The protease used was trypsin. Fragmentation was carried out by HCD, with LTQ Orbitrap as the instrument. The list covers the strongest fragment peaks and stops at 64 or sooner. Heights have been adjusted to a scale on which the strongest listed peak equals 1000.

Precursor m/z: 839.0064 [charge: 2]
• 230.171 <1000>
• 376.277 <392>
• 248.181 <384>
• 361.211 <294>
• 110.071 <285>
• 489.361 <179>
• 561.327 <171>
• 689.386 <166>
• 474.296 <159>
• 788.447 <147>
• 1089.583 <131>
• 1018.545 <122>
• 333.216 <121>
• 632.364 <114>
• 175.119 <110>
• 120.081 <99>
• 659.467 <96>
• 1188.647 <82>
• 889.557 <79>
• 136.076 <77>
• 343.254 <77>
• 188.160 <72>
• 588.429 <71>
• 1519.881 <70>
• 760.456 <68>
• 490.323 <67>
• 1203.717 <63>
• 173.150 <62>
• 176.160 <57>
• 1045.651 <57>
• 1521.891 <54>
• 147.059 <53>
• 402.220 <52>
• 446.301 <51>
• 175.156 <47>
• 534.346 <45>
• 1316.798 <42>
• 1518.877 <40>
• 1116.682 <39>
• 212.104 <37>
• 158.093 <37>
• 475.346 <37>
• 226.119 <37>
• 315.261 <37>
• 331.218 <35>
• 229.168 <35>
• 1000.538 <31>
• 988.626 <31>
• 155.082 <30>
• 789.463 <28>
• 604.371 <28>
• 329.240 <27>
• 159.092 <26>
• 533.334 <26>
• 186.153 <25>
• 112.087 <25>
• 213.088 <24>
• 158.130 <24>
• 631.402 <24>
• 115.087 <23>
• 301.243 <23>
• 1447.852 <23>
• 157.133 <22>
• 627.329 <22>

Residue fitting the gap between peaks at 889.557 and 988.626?
The gap equals 99.069 and corresponds to valine (V), which has a residue mass of 99.068.

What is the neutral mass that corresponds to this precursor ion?
1675.998 Da, i.e. (m/z − 1.00728) × 2.

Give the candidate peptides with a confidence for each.
[TMT6plex]-MLSAGVTEAVLK[TMT6plex] (0.99)

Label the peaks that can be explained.
  230.171 cleaved tag
  333.216 a1
  361.211 b1
  376.277 y1
  446.301 a2
  474.296 b2
  489.361 y2
  533.334 a3
  561.327 b3
  588.429 y3
  604.371 a4
  632.364 b4
  659.467 y4
  689.386 b5
  889.557 y6
  988.626 y7
  1000.538 b8-H2O
  1018.545 b8
  1045.651 y8
  1089.583 b9
  1116.682 y9
  1188.647 b10
  1203.717 y10
  1316.798 y11

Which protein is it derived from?
Rap1 GTPase-GDP dissociation stimulator 1 (RAP1GDS1, P52306), residues 398 to 409.

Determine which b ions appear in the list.
b1, b2, b3, b4, b5, b8, b9 and b10.